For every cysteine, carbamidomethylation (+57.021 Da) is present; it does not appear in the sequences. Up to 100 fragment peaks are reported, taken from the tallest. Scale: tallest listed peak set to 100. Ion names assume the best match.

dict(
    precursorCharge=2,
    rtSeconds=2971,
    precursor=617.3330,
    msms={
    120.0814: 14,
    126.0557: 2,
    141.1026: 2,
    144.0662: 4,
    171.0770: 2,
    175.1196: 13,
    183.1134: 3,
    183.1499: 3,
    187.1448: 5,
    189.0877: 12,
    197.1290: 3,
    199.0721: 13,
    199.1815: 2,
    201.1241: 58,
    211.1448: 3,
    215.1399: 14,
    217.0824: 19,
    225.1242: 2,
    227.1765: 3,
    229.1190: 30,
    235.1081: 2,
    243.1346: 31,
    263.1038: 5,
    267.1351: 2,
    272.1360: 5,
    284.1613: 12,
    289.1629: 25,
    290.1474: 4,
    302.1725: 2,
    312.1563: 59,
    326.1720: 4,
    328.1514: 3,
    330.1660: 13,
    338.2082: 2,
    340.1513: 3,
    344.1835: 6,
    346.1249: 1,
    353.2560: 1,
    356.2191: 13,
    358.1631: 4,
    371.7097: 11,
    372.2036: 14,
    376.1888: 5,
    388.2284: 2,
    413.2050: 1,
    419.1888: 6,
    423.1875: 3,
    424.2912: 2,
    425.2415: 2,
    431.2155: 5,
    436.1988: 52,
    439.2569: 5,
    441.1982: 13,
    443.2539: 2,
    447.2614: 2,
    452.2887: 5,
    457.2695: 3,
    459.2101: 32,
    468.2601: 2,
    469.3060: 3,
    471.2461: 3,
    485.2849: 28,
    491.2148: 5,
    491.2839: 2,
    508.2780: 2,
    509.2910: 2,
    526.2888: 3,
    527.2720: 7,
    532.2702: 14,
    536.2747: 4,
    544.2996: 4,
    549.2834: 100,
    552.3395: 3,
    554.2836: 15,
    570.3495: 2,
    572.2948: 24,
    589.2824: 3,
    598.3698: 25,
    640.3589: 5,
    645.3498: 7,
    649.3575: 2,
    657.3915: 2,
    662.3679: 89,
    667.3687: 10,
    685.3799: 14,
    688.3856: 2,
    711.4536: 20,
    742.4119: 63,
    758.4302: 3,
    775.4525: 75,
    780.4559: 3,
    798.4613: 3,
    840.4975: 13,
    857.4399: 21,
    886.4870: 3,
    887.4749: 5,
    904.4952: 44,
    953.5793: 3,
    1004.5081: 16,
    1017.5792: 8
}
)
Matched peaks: 175.1196 = y1 +R, 289.1629 = y2 +N, 436.1988 = y3 +M[Oxidation], 549.2834 = y4 +L, 662.3679 = y5 +L, 775.4525 = y6 +L, 388.2284 = y6^2, 904.4952 = y7 +E, 1017.5792 = y8 +L, 509.2910 = y8^2, 217.0824 = b2 +DT, 330.1660 = b3 +L, 459.2101 = b4 +E, 572.2948 = b5 +L, 685.3799 = b6 +L, 798.4613 = b7 +L, 272.1360 = y2-17, 485.2849 = y4-64, 598.3698 = y5-64, 711.4536 = y6-64, 758.4302 = y6-17, 840.4975 = y7-64, 886.4870 = y7-18, 887.4749 = y7-17, 953.5793 = y8-64, 199.0721 = b2-18, 312.1563 = b3-18, 441.1982 = b4-18, 554.2836 = b5-18, 667.3687 = b6-18, 780.4559 = b7-18, 189.0877 = a2, 302.1725 = a3, 431.2155 = a4, 544.2996 = a5, 187.1448 = int. TL-28, 197.1290 = int. TL-18, 199.1815 = int. LL-28, 215.1399 = int. TL, 225.1242 = int. LE-18, 227.1765 = int. LL, 243.1346 = int. LE, 326.1720 = int. TLE-18, 338.2082 = int. LEL-18, 344.1835 = int. TLE, 356.2191 = int. LEL, 457.2695 = int. TLEL, 469.3060 = int. LELL
Putative IDs:
- DTLELLLM[Oxidation]NR (prob. 99%)
Mods: oxidation on M8
Chemical formula: C52H92N14O18S
Calculated monoisotopic mass: 1232.6435 Da
Error: +6.5 ppm
From protein: Ankyrin repeat domain-containing protein 49 (ANKRD49, Q8WVL7)
Protein positions: 189-198
Observed mass: 1232.651 Da

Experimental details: Sampled organism(s): Homo sapiens. Enzymatic digestion was performed using trypsin. Note that fragmentation was by HCD.